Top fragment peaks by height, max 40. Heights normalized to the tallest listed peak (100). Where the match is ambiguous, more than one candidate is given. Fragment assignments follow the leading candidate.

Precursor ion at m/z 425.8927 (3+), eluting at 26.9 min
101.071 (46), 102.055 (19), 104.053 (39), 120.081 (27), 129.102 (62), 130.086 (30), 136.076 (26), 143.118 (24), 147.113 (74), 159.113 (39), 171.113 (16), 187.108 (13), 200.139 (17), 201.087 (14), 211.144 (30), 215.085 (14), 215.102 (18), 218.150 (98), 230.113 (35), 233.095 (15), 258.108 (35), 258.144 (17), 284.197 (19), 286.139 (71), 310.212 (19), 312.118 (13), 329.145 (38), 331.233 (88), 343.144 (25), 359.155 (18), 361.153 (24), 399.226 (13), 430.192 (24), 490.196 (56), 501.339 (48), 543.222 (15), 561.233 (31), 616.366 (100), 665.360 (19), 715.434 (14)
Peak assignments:
147.11: y1 +K
218.15: y2 +A
331.23: y3 +L
501.34: y5 +GI
616.37: y6 +D
715.43: y7 +V
233.10: b2 +MT
361.15: b3 +Q
490.20: b4 +E
561.23: b5 +A
129.10: y1-H2O
130.09: y1-NH3
200.14: y2-H2O
215.09: b2-H2O
343.14: b3-H2O
543.22: b5-H2O
143.12: internal AV-CO
171.11: internal AV
187.11: internal VD-CO
201.09: internal EA
215.10: internal VD
230.11: internal TQ
258.11: internal QE
284.20: internal GIL
286.14: internal AVD
329.15: internal QEA
359.16: internal TQE
399.23: internal DGIL
430.19: internal TQEA
101.07: Imm-Q
102.06: Imm-E
104.05: Imm-M
Call: MTQEAVDGILAK
Reliability: almost certain
Mods: none
Explained intensity: 86%
Bond coverage: 9 of 11
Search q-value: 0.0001
Observed mass: 1274.656 Da

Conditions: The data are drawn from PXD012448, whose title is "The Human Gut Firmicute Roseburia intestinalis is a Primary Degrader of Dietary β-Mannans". Source species: Roseburia intestinalis L1-82. Recorded for this sample: strain: L1-82; genome: PRJNA30005; medium: YCFA with 0.5% glucose; time: mid-exponential phase. Enzyme: trypsin. Instrument used: Q Exactive. Fragmentation used: HCD.